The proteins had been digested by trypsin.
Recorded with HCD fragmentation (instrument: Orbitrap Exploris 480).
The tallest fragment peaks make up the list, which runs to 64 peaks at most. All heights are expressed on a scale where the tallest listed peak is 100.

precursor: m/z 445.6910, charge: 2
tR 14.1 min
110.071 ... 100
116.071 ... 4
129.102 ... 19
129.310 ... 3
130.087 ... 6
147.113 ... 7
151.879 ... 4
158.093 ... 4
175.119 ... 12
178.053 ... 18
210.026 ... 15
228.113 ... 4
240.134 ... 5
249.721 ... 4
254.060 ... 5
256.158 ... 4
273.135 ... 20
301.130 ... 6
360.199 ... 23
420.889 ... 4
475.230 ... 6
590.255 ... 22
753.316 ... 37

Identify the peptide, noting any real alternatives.
HYDDQGR
Estimated probability: 99%

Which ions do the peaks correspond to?
Imm-H at 110.071 | y1-NH3 at 158.093 | y1 at 175.119 | a2 at 273.135 | b2 at 301.130 | y3 at 360.199 | y4 at 475.230 | y5 at 590.255 | y6 at 753.316

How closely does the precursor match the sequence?
We calculate m/z 445.6912, so the error is -0.4 ppm.

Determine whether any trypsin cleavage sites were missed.
No, none.